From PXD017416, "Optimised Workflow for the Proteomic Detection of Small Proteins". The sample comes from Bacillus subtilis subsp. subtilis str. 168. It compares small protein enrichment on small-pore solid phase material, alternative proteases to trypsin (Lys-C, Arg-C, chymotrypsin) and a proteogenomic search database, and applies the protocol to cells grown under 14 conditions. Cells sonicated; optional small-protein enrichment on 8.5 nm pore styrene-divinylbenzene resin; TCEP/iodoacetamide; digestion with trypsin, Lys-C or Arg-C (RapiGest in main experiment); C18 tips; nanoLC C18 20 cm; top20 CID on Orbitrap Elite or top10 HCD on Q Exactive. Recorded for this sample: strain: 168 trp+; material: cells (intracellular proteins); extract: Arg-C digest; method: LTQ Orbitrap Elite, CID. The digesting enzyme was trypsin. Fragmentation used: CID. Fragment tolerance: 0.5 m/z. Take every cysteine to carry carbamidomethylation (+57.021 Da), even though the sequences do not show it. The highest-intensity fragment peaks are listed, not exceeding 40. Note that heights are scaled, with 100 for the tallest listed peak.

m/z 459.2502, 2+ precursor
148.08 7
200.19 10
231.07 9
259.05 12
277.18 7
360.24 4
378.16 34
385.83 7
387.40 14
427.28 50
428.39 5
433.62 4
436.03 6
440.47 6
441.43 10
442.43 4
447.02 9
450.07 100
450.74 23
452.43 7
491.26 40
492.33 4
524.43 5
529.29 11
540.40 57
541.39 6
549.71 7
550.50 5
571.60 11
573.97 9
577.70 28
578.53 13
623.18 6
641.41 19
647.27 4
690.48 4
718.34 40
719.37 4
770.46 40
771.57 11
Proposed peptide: AKAGVITEE, 99%
Modified residues: none
Matched intensity: 70%
Bonds covered: 6 of 8
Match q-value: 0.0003
From protein: UPF0291 protein YnzC (ynzC, O31818)
Peptide ends: one end was not made by the enzyme
Order not shown by the fragments: A1-K2, G4-V5
Annotated peaks:
148.08 y1
277.18 y2
378.16 y3
491.26 y4
647.27 y6
718.34 y7
200.19 b2
427.28 b5
540.40 b6
641.41 b7
770.46 b8
259.05 y2-18
360.24 y3-18
450.07 p-18^2+
428.39 b5 isotope
492.33 y4 isotope
541.39 b6 isotope
719.37 y7 isotope
771.57 b8 isotope